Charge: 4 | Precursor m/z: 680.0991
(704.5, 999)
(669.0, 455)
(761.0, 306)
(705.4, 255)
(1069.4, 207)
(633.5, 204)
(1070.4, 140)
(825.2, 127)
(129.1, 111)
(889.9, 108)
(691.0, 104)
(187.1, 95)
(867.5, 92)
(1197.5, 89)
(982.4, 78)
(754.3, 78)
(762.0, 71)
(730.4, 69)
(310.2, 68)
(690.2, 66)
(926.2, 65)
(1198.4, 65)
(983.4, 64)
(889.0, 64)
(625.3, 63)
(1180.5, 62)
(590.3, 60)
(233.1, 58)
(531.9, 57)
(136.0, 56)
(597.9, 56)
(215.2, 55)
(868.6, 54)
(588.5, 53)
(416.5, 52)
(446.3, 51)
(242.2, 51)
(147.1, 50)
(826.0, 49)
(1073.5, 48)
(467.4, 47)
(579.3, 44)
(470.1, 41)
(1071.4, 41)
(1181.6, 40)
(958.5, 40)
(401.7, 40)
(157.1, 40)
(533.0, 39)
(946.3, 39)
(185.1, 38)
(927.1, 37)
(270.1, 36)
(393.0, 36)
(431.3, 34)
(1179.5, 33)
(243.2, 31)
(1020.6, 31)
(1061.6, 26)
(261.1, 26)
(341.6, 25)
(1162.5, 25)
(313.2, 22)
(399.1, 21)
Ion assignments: 704.5: b14++; 669.0: b13++; 761.0: b15++; 1069.4: y9; 633.5: b12++; 1070.4: y9 iso1; 825.2: b16++; 129.1: a1 or y1-H2O; 867.5: y7; 1197.5: y10; 754.3: y6; 310.2: y2; 1198.4: y10 iso1; 1180.5: y10-NH3; 136.0: immonium Y; 147.1: y1; 1181.6: y10-NH3 iso1; 1179.5: y10-H2O
Matches:
* RGSVRSLSTYSAAALQSDLEDSLYK - 0.99
Formula: C116H189N33O42; Explained intensity: 56%; Backbone bonds with an ion: 9 of 24; Protein match: SRC kinase signaling inhibitor 1 (Srcin1, A0A571BG39); Location: 430-454

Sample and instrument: The origin of the sample is Mus musculus. Recorded for this sample: strain: Swiss; material: brain synaptic membrane fraction; time: postnatal day 15; extract: co-immunoprecipitation, on-bead tryptic digest. Protease: trypsin. Instrument: Orbitrap Fusion; fragmentation: HCD. MS2 resolution: low (0.5 m/z tolerance).